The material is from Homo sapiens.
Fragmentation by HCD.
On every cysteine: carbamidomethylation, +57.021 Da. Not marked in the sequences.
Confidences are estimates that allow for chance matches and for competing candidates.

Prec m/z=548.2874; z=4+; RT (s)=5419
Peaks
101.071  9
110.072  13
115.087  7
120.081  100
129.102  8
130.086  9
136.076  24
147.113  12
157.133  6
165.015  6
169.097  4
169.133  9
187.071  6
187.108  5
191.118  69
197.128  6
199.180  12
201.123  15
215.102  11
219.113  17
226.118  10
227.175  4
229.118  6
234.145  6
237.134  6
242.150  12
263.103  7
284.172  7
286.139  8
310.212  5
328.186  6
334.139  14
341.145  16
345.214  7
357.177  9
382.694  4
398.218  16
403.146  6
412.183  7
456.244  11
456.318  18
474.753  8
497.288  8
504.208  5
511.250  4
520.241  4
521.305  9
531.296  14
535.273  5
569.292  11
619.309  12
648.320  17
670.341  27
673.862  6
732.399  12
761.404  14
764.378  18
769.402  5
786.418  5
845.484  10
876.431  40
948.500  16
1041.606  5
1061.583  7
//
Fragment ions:
147.11 y1 +K
284.17 y2 +H
535.27 y4 +NH
764.38 y6 +TQ
382.69 y6++
948.50 y8 +AL
474.75 y8++
1061.58 y9 +L
531.30 y9++
673.86 y12++ +DAV
786.42 y14++ +PQ
215.10 b2 +VD
328.19 b3 +L
456.24 b4 +Q
619.31 b5 +Y
129.10 y1-H2O
130.09 y1-NH3
187.11 a2
286.14 int DAV
341.15 int PQD
357.18 int DLQ
412.18 int PQDA
504.21 int YPQD
511.25 int PQDAV
520.24 int DLQY
101.07 imm(Q)
110.07 imm(H)
136.08 imm(Y)
Call: VDLQYPQDAVLALTQNHHK (almost certain, 99%)
Calculated monoisotopic mass: 2189.1229 Da | Cleavages seen: 11 of 18 | Source protein: Inter-alpha-trypsin inhibitor heavy chain H1 (ITIH1, P19827) | Protein's organism: Homo sapiens | Measured neutral mass: 2189.120 Da | Stretches of unproven order: V1-D2, P6-Q7, D8-V10, A12-L13, T14-Q15, N16-H17